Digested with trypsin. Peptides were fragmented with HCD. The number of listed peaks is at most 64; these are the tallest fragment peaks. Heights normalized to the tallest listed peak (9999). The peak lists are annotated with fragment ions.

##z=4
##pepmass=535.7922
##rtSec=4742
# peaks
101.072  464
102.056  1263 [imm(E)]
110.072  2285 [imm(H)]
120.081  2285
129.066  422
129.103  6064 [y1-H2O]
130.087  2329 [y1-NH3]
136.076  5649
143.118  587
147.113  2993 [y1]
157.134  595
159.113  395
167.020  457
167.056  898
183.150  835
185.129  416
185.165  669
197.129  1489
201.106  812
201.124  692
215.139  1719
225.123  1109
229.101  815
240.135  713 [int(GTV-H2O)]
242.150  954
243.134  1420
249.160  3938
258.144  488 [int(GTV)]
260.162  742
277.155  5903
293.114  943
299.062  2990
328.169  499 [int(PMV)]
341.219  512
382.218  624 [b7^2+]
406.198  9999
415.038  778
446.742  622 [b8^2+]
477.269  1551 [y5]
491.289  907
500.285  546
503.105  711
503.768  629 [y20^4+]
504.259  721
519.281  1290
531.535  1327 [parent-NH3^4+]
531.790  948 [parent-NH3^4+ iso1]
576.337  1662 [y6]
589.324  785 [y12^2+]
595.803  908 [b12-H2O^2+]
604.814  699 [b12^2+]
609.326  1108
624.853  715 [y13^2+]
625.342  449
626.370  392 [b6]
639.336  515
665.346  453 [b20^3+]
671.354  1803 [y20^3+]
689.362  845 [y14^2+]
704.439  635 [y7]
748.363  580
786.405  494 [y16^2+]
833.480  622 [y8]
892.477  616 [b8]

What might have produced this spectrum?
KPMVLGHEASGTVEKVGSSVK (very strong)